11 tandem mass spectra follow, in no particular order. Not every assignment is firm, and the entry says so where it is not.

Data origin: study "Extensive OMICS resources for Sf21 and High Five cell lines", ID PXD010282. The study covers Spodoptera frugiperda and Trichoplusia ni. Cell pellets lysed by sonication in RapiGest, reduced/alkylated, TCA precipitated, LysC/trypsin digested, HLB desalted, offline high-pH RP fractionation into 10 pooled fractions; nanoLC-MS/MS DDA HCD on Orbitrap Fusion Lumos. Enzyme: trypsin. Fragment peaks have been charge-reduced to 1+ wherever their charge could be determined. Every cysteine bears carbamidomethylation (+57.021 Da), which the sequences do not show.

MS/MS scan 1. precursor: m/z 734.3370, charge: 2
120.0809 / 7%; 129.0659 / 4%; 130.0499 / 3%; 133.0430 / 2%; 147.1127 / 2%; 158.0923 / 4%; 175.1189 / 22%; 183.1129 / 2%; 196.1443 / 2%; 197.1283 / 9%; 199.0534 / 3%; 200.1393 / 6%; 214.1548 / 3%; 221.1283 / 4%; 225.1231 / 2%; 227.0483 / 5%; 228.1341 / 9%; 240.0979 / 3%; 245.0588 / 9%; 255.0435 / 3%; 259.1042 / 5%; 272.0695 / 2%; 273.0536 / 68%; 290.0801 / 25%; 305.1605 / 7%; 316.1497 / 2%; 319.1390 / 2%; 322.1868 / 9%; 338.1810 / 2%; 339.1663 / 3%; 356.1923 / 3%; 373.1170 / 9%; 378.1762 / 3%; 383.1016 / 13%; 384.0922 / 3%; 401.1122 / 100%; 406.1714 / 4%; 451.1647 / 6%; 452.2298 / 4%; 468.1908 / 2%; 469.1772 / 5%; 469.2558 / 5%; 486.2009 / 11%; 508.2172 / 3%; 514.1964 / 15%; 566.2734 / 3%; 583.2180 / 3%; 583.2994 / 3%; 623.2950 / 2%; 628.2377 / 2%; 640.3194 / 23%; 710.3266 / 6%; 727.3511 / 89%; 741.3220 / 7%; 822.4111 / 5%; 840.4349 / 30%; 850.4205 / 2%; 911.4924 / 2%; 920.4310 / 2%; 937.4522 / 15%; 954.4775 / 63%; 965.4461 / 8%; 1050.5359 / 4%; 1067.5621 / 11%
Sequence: CEQ[-17.0265]INISGNFFR
Certainty: likely
Alternatives: none
Precursor neutral mass: 1466.659 Da
Interpreted peaks: imm(F) at 120.0809; a(1) at 133.0430; y(1)-NH3 at 158.0923; y(1) at 175.1189; internal Q[-17.0265]I-CO at 197.1283; internal IN-CO at 200.1393; internal Q[-17.0265]I at 225.1231; internal IN at 228.1341; internal SGN at 259.1042; b(2)-H2O at 272.0695; b(2) at 290.0801; y(2)-NH3 at 305.1605; internal GNF at 319.1390; y(2) at 322.1868; internal Q[-17.0265]IN at 339.1663; a(3) at 373.1170; b(3)-H2O at 383.1016; b(3) at 401.1122; internal SGNF at 406.1714; y(3)-NH3 at 452.2298; y(3) at 469.2558; a(4) at 486.2009; b(4) at 514.1964; y(4)-NH3 at 566.2734; y(4) at 583.2994; y(5)-NH3 at 623.2950; b(5) at 628.2377; y(5) at 640.3194; y(6)-NH3 at 710.3266; y(6) at 727.3511; b(6) at 741.3220; y(7) at 840.4349; y(8)-NH3 at 937.4522; y(8) at 954.4775; y(9)-NH3 at 1050.5359; y(9) at 1067.5621

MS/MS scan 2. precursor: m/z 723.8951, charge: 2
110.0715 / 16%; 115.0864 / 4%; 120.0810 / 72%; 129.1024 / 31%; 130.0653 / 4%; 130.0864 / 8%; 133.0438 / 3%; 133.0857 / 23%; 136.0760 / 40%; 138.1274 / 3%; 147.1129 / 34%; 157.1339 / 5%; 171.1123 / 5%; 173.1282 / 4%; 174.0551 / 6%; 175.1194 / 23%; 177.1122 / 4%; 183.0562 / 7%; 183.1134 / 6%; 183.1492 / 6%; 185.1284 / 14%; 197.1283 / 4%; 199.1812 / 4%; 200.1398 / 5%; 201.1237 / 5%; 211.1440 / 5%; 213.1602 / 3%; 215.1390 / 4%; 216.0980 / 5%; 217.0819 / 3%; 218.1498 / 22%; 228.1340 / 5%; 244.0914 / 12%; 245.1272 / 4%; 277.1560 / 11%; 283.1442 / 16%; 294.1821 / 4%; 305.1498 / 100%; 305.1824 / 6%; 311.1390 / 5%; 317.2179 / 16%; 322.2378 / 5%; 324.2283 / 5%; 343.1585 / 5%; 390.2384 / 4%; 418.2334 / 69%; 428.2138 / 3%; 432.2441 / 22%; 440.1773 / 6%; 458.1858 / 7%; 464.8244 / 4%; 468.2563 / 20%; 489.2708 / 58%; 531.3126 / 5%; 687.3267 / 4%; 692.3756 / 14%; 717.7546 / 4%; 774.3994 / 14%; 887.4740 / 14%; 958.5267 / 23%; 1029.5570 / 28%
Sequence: [+27.9949]-YLLAALNEVDVAK
Certainty: probable
Alternatives: none
Precursor mass error: -0.7 ppm; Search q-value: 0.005; Precursor neutral mass: 1445.776 Da; Order not shown by the fragments: Y1-L2, A5-L6, N7-E8
Interpreted peaks: y(1)-H2O at 129.1024; y(1)-NH3 at 130.0864; imm(Y) at 136.0760; y(1) at 147.1129; internal LA-CO at 157.1339; internal VA at 171.1123; internal LA at 185.1284; y(2)-H2O at 200.1398; y(2)-NH3 at 201.1237; internal NE-CO at 216.0980; y(2) at 218.1498; internal LN at 228.1340; internal NE at 244.0914; a(2) at 277.1560; b(2) at 305.1498; y(3) at 317.2179; internal NEV at 343.1585; a(3) at 390.2384; b(3) at 418.2334; internal ALNE at 428.2138; y(4) at 432.2441; internal NEVD at 458.1858; b(4) at 489.2708; y(5) at 531.3126; y(7) at 774.3994; y(9) at 958.5267; y(10) at 1029.5570

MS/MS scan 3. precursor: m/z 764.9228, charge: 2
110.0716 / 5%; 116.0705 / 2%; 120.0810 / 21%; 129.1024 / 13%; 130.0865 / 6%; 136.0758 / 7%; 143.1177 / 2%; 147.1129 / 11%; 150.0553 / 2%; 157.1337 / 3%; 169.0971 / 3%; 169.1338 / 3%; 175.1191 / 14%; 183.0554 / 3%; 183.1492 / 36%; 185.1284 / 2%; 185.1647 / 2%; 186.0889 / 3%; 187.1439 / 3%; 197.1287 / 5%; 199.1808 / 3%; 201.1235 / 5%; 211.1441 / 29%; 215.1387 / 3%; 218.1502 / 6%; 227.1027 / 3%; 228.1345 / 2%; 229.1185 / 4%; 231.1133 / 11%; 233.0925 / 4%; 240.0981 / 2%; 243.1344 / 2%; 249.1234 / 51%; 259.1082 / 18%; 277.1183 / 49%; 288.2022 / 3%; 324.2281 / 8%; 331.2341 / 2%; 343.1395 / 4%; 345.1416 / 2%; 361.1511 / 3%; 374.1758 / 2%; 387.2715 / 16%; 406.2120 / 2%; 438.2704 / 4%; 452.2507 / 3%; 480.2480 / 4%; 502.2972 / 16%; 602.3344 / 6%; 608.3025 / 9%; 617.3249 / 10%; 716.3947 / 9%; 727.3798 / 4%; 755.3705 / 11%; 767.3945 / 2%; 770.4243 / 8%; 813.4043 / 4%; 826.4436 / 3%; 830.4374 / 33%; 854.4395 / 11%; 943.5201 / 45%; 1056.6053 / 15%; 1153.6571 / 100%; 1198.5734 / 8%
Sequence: EFVPLLNVDDVLR
Certainty: confident
Alternatives: none
Precursor mass error: +0.9 ppm; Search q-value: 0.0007; Precursor neutral mass: 1527.831 Da; Order not shown by the fragments: E1-F2
Interpreted peaks: imm(F) at 120.0810; internal VP-CO at 169.1338; y(1) at 175.1191; internal PL-CO at 183.1492; internal VP at 197.1287; internal PL at 211.1441; internal LN at 228.1345; a(2) at 249.1234; b(2)-H2O at 259.1082; b(2) at 277.1183; y(2) at 288.2022; internal PLL at 324.2281; y(3) at 387.2715; internal PLLN at 438.2704; y(4) at 502.2972; y(5) at 617.3249; y(6) at 716.3947; y(7)-NH3 at 813.4043; y(7) at 830.4374; y(8) at 943.5201; y(9) at 1056.6053; y(10) at 1153.6571

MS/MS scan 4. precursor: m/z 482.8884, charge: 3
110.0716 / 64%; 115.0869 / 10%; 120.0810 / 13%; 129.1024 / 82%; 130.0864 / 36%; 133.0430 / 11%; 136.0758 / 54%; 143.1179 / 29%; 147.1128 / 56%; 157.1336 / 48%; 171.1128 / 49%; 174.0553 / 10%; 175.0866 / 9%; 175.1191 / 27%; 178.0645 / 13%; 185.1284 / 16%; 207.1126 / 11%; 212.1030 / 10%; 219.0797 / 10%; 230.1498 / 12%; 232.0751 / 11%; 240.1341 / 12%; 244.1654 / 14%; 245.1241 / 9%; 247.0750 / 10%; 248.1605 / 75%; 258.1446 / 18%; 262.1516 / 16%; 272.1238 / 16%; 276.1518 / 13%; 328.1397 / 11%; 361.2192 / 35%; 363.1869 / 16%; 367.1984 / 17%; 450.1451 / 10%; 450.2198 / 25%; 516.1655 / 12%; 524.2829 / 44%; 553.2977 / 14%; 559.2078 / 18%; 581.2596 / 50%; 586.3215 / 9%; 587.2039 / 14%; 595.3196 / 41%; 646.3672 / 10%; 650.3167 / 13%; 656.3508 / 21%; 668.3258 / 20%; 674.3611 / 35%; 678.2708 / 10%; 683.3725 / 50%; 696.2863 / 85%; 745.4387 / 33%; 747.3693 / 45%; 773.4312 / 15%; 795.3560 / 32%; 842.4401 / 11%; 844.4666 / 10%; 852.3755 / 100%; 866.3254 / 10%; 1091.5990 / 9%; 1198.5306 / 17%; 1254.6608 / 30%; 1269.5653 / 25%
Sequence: LACW[+31.9898]HPNLM[+15.9949]EK
Certainty: likely
Alternatives: none
Precursor neutral mass: 1445.643 Da
Interpreted peaks: imm(H) at 110.0716; y(1)-H2O at 129.1024; y(1)-NH3 at 130.0864; imm(C(cam)) at 133.0430; y(1) at 147.1128; a(2) at 157.1336; b(2) at 185.1284; y(2)-H2O at 258.1446; y(2) at 276.1518; y(5)-CH4SO at 586.3215; y(5) at 650.3167; y(6)-CH4SO at 683.3725; y(6) at 747.3693; y(9)-CH4SO at 1198.5306; y(10)-CH4SO at 1269.5653

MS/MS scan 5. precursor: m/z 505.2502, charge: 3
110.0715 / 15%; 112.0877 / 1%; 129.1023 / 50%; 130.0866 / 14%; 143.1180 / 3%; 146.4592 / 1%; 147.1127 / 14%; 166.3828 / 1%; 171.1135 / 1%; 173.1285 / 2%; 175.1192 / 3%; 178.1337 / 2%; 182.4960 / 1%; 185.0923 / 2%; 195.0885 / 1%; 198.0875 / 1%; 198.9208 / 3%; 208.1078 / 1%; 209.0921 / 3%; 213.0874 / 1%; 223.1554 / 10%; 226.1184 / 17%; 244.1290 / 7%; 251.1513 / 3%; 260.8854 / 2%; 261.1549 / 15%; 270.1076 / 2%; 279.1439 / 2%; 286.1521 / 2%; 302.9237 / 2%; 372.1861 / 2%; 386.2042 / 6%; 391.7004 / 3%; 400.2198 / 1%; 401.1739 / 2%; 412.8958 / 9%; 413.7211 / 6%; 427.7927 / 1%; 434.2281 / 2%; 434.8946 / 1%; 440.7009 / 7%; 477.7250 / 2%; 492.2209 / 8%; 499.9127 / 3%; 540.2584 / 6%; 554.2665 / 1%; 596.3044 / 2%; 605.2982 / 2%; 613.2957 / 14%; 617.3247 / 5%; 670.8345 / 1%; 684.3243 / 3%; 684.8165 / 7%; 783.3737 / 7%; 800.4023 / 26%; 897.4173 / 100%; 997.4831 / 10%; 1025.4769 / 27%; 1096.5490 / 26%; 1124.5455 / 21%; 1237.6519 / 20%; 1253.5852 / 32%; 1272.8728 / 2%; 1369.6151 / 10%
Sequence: REDRPQN[+0.9840]GAVENK
Certainty: confident
Alternatives: none
Precursor mass error: +0.5 ppm; Precursor neutral mass: 1512.729 Da; Order not shown by the fragments: R1-E2, P5-Q6
Interpreted peaks: imm(R-NH3) at 112.0877; y(1)-H2O at 129.1023; y(1)-NH3 at 130.0866; internal AV-CO at 143.1180; y(1) at 147.1127; internal AV at 171.1135; internal PQ at 226.1184; y(2)-NH3 at 244.1290; y(2) at 261.1549; b(4)^2 at 279.1439; b(2) at 286.1521; y(3)-H2O at 372.1861; b(6)^2 at 391.7004; b(3) at 401.1739; b(7)-NH3^2 at 440.7009; b(8)^2 at 477.7250; b(4)-NH3 at 540.2584; b(10)-NH3^2 at 554.2665; y(6) at 617.3247; b(12)^2 at 684.3243; b(7) at 897.4173; a(9) at 997.4831; b(9) at 1025.4769; y(10)-NH3 at 1096.5490; b(10) at 1124.5455; b(11) at 1253.5852

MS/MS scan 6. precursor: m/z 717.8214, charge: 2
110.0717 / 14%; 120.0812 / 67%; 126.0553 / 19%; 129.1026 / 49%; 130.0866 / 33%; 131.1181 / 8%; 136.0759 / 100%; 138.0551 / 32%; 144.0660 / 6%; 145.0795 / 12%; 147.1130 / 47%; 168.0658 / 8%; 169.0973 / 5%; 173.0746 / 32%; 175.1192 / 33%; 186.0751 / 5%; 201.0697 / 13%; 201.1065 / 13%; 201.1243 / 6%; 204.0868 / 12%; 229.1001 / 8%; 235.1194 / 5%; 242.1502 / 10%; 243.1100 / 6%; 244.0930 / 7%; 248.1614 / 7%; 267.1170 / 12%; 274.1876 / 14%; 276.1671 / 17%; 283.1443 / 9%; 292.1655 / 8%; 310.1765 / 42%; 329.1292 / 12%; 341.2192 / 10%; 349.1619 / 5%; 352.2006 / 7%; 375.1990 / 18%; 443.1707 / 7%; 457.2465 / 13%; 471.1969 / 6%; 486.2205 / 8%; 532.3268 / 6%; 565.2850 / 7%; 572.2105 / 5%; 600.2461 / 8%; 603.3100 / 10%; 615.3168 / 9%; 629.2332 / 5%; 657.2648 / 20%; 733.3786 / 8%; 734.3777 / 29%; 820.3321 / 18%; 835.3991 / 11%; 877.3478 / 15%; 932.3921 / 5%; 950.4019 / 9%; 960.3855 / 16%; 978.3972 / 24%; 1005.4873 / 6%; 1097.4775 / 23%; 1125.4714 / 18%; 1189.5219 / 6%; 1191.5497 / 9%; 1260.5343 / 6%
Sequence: unidentified
Precursor neutral mass: 1433.628 Da

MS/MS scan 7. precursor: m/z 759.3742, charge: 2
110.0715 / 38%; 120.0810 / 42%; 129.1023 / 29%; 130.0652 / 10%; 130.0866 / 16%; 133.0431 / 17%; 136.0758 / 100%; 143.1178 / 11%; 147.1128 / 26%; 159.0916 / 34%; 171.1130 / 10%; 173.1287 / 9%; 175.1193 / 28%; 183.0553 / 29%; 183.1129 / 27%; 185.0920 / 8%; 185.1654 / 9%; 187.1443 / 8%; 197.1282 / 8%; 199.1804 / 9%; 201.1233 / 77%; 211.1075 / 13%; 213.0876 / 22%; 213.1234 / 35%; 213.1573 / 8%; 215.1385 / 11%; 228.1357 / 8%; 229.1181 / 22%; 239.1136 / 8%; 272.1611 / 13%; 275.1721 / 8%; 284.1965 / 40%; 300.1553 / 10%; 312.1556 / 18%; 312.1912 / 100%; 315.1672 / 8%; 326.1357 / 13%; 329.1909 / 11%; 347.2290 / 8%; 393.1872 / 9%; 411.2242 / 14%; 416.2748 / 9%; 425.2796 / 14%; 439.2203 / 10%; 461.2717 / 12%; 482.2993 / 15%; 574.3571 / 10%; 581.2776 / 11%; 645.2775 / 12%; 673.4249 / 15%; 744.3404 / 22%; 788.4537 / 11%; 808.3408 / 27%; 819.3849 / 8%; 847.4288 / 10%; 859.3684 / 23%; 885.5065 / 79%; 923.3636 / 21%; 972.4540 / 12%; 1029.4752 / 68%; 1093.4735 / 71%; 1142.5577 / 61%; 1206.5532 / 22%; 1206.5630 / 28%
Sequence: [+27.9949]-IAVLGLDYHDM[+15.9949]AR
Certainty: probable
Alternatives: none
Precursor mass error: -0.4 ppm; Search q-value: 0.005; Precursor neutral mass: 1516.734 Da; Order not shown by the fragments: I1-A2, H9-D10, M11-A12
Interpreted peaks: imm(H) at 110.0715; imm(Y) at 136.0758; y(1) at 175.1193; b(2) at 213.1234; a(3) at 284.1965; b(3) at 312.1912; y(3)-CH4SO at 329.1909; y(3) at 393.1872; b(4) at 425.2796; b(5) at 482.2993; y(5)-CH4SO at 581.2776; y(5) at 645.2775; y(6)-CH4SO at 744.3404; y(6) at 808.3408; y(7)-CH4SO at 859.3684; y(7) at 923.3636; y(8)-CH4SO at 972.4540; y(9)-CH4SO at 1029.4752; y(9) at 1093.4735; y(10)-CH4SO at 1142.5577; y(10) at 1206.5532

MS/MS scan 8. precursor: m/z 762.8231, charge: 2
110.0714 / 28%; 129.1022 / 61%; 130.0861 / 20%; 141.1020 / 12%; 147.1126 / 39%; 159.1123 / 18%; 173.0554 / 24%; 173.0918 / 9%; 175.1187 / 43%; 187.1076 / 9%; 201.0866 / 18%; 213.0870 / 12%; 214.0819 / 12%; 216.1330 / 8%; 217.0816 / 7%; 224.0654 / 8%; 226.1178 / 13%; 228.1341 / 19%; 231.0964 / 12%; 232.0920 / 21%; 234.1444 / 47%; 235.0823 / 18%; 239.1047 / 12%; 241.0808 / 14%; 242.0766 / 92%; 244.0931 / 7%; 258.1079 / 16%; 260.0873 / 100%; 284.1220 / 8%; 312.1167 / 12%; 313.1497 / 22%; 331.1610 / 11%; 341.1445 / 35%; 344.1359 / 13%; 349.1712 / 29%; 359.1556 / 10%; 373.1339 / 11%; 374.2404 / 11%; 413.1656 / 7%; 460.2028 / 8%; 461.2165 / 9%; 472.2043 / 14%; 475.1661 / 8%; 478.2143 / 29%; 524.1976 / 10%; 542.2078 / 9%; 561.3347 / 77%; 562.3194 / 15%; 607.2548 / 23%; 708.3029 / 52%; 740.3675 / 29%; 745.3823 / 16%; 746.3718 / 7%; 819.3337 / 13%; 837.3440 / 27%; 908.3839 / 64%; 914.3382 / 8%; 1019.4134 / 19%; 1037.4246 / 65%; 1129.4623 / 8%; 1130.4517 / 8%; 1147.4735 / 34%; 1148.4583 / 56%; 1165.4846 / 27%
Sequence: DGSVQEAETEEDSK selected as M+1
Certainty: confident
Alternatives: none
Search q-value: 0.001; Source protein: LOW QUALITY PROTEIN: uro-adherence factor A (LOC118279723, A0A9R0E371); Protein positions: 1920-1933; Protein's organism: Spodoptera frugiperda; Precursor neutral mass: 1523.632 Da (M+1 peak); Order not shown by the fragments: D1-G2
Interpreted peaks: y(1)-H2O at 129.1022; y(1)-NH3 at 130.0861; y(1) at 147.1126; internal SV-CO at 159.1123; b(2) at 173.0554; internal EA-CO at 173.0918; internal SV at 187.1076; internal EA at 201.0866; internal ET-H2O at 213.0870; y(2)-H2O at 216.1330; internal VQ at 228.1341; internal ET at 231.0964; a(3) at 232.0920; y(2) at 234.1444; b(3)-H2O at 242.0766; internal QE at 258.1079; b(3) at 260.0873; y(3)-H2O at 331.1610; b(4)-H2O at 341.1445; y(3) at 349.1712; b(4) at 359.1556; y(4)-H2O at 460.2028; internal TEED at 475.1661; y(4) at 478.2143; y(5) at 607.2548; y(6) at 708.3029; y(7)-H2O at 819.3337; y(7) at 837.3440; y(8) at 908.3839; y(9)-H2O at 1019.4134; y(9) at 1037.4246; y(10)-H2O at 1147.4735; y(10)-NH3 at 1148.4583; y(10) at 1165.4846

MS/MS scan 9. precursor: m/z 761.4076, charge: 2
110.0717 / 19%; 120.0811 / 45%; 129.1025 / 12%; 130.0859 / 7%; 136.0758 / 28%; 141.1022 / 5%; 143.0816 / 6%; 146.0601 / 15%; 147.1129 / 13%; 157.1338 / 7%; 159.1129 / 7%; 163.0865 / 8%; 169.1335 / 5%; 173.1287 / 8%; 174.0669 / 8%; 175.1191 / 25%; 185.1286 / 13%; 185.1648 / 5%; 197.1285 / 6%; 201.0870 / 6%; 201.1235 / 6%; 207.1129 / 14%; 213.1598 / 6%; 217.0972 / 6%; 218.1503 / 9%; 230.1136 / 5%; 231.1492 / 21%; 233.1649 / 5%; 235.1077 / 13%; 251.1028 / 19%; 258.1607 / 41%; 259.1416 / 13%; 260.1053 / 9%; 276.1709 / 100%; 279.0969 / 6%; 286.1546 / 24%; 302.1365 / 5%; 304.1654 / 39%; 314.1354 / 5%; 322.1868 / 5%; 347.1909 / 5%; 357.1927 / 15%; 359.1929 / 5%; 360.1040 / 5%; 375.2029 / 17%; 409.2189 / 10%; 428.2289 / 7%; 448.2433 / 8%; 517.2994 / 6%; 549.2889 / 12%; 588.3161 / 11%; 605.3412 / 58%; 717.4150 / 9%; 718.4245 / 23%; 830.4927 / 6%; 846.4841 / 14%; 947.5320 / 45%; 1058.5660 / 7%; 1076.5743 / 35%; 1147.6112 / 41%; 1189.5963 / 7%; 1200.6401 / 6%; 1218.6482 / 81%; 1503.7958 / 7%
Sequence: W[+3.9949]IAAETQLPVSFR
Certainty: probable
Alternatives: none
Precursor mass error: +1.3 ppm; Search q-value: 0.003; Precursor neutral mass: 1520.801 Da; Order not shown by the fragments: W1-I2, P9-V10
Interpreted peaks: imm(F) at 120.0811; internal AA at 143.0816; internal IA-CO at 157.1338; a(1) at 163.0865; internal PV-CO at 169.1335; y(1) at 175.1191; internal IA at 185.1286; internal PV at 197.1285; internal AE at 201.0870; internal SF-CO at 207.1129; internal SF-H2O at 217.0972; internal TQ at 230.1136; internal SF at 235.1077; a(2) at 276.1709; b(2)-H2O at 286.1546; internal AET at 302.1365; b(2) at 304.1654; y(2) at 322.1868; b(3)-H2O at 357.1927; b(3) at 375.2029; y(3) at 409.2189; b(4)-H2O at 428.2289; y(5)-NH3 at 588.3161; y(5) at 605.3412; y(6) at 718.4245; y(7) at 846.4841; y(8) at 947.5320; y(9)-H2O at 1058.5660; y(9) at 1076.5743; y(10) at 1147.6112; y(11) at 1218.6482

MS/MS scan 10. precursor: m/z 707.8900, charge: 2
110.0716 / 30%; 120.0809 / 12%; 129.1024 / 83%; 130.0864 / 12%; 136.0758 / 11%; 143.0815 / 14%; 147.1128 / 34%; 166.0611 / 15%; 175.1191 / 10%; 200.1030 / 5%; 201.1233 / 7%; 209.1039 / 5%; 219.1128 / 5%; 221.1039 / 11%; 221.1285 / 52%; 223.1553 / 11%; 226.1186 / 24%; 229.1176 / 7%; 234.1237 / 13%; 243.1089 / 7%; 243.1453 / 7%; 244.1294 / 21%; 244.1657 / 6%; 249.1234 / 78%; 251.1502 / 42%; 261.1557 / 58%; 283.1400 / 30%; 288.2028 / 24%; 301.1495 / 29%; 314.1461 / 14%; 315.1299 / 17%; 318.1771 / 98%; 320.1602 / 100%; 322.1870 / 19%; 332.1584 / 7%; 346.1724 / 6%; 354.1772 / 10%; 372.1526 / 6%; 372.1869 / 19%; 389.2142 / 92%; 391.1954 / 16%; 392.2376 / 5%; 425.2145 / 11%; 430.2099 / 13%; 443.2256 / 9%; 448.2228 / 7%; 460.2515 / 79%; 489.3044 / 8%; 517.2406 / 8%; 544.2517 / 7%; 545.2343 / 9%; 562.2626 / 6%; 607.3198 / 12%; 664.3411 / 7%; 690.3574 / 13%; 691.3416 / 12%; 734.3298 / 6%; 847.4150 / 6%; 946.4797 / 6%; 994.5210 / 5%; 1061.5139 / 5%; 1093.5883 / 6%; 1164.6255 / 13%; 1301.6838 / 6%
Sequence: LHAVW[+3.9949]ESVGATLK
Certainty: unlikely
Alternatives: none
Precursor neutral mass: 1413.765 Da
Interpreted peaks: imm(H) at 110.0716; y(1)-H2O at 129.1024; y(1)-NH3 at 130.0864; y(1) at 147.1128; a(2) at 223.1553; b(2) at 251.1502; b(3) at 322.1870; y(5) at 489.3044; y(9) at 994.5210; y(10) at 1093.5883; y(11) at 1164.6255; y(12) at 1301.6838

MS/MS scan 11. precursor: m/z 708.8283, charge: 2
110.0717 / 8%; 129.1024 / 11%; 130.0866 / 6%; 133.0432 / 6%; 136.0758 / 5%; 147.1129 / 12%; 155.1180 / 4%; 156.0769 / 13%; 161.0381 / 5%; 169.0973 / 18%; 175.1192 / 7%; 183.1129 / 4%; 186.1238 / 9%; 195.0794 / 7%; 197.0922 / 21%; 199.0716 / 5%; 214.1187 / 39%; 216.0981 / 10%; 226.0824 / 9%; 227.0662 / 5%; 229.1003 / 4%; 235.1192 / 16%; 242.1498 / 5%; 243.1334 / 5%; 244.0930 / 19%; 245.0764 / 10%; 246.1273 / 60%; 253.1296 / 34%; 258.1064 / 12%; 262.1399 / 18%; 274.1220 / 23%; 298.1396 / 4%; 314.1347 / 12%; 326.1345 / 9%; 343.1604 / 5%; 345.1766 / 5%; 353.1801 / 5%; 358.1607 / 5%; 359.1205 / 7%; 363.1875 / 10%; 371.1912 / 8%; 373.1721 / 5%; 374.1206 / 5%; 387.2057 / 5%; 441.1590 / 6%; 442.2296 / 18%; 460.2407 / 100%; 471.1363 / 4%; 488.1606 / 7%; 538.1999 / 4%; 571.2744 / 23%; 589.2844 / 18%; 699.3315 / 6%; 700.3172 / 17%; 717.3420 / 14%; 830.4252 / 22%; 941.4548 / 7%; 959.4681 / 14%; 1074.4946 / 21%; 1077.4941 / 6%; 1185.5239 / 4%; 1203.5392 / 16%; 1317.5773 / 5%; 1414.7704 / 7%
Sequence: VNEDELQEPTDK
Certainty: likely
Alternatives: none
Precursor neutral mass: 1415.642 Da
Interpreted peaks: y(1)-H2O at 129.1024; y(1)-NH3 at 130.0866; y(1) at 147.1129; a(2) at 186.1238; b(2)-NH3 at 197.0922; b(2) at 214.1187; internal NE-CO at 216.0981; internal NE-H2O at 226.0824; internal ED-H2O at 227.0662; internal LQ at 242.1498; internal EL at 243.1334; internal NE at 244.0930; internal ED at 245.0764; internal QE at 258.1064; y(2) at 262.1399; internal PTD at 314.1347; b(3)-NH3 at 326.1345; b(3) at 343.1604; y(3)-H2O at 345.1766; internal ELQ-H2O at 353.1801; internal DEL at 358.1607; internal NED at 359.1205; y(3) at 363.1875; internal ELQ at 371.1912; internal EDE at 374.1206; b(4)-NH3 at 441.1590; y(4)-H2O at 442.2296; y(4) at 460.2407; internal NEDE at 488.1606; y(5)-H2O at 571.2744; y(5) at 589.2844; y(6)-H2O at 699.3315; b(6) at 700.3172; y(6) at 717.3420; y(7) at 830.4252; y(8)-H2O at 941.4548; y(8) at 959.4681; y(9) at 1074.4946; y(10)-H2O at 1185.5239; y(10) at 1203.5392; y(11) at 1317.5773